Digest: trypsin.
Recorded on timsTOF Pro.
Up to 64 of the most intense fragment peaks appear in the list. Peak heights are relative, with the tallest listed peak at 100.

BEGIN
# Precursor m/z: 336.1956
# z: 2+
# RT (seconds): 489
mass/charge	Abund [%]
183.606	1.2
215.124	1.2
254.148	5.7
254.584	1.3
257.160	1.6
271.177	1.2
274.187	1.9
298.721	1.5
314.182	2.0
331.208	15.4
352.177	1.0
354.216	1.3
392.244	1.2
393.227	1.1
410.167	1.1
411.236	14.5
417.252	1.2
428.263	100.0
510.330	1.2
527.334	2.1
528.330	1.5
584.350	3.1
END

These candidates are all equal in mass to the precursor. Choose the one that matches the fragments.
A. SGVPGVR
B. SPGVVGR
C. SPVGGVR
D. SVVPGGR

Answer: A

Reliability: 99%
Explained peaks: 254.148 [internal GVP]; 257.160 [y2-NH3]; 274.187 [y2]; 314.182 [y3-NH3]; 331.208 [y3]; 411.236 [y4-NH3]; 428.263 [y4]; 527.334 [y5]; 584.350 [y6]